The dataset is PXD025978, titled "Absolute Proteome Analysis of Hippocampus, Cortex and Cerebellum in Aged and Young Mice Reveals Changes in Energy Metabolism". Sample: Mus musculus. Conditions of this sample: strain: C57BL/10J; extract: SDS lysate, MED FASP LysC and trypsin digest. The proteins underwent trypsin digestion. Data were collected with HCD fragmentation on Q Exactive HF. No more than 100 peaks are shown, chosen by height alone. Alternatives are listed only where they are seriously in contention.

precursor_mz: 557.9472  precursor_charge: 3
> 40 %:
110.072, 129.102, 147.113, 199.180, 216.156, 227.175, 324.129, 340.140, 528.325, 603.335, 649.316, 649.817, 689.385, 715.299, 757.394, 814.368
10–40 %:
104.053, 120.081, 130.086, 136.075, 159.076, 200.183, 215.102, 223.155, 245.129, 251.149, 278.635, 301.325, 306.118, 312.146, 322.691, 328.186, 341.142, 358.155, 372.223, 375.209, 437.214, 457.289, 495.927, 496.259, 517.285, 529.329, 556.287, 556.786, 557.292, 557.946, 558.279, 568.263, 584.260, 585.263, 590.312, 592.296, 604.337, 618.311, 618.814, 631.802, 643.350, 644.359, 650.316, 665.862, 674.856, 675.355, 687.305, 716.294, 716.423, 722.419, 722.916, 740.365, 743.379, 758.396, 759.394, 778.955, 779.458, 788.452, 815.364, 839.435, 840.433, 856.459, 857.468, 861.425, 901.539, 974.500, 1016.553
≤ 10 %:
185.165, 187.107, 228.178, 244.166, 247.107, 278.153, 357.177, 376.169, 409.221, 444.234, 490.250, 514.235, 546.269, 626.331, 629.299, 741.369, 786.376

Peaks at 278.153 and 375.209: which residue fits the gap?
A gap of 97.056 fits proline (P), residue mass 97.053.

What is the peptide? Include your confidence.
{"GEHLSDAFARVNPMK": "98%"}

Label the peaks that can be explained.
104.053 imm M | 110.072 imm H | 120.081 imm F | 129.102 y1-H2O | 130.086 y1-NH3 | 147.113 y1 | 159.076 a2 | 245.129 y4²⁺ | 278.153 y2 | 306.118 b3-H2O | 324.129 b3 | 375.209 y3 | 409.221 a4 | 437.214 b4 | 495.927 y13³⁺ | 496.259 y13³⁺ isotope | 517.285 y9²⁺ | 557.946 precursor³⁺ | 558.279 precursor³⁺ isotope | 592.296 b11²⁺ | 618.311 y11²⁺ | 618.814 y11²⁺ isotope | 649.316 b12²⁺ | 649.817 b12²⁺ isotope | 650.316 b12²⁺ 2nd isotope | 674.856 y12²⁺ | 675.355 y12²⁺ isotope | 743.379 y13²⁺
Looks chimeric with: HWPFM[+15.9949]VVNDAGRPK, charge 3, m/z 557.28; its peaks: 244.166 y2 | 457.289 y4 | 528.325 y5 | 568.263 b4 | 643.350 y6 | 715.299 b5 | 757.394 y7 | 814.368 b6 | 856.459 y8